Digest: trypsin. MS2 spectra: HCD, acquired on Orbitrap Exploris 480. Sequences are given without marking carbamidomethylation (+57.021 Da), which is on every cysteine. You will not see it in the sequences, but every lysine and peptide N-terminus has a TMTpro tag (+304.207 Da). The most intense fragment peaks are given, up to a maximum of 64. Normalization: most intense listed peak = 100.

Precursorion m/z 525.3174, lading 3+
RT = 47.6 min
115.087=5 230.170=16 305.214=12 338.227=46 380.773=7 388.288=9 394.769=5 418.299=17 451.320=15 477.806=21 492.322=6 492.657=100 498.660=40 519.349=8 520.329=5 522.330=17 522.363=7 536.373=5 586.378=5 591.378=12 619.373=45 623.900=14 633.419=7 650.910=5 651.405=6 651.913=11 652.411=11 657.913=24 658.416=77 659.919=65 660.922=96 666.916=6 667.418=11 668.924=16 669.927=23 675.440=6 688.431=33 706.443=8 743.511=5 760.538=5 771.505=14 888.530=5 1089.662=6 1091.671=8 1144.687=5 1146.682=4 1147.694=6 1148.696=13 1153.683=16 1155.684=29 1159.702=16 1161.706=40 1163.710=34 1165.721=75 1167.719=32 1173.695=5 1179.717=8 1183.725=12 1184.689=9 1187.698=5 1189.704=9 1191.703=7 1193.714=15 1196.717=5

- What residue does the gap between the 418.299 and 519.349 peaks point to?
  Here the gap is 101.050, a match for threonine (T) with its residue mass of 101.048.

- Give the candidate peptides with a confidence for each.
  LTRIPS(+79.97)AK
P(correct): 0.99

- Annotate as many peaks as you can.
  {"451.320": "y1", "522.363": "y2", "418.299": "b1", "519.349": "b2", "675.440": "b3", "338.227": "b3^2", "394.769": "b4^2", "591.378": "y3-H3PO4", "688.431": "y4-H3PO4", "658.416": "b3-NH3", "771.505": "b4-NH3", "477.806": "b6-H3PO4^2", "492.657": "parent-H3PO4^3", "305.214": "tag ion"}

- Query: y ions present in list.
  y1 and y2.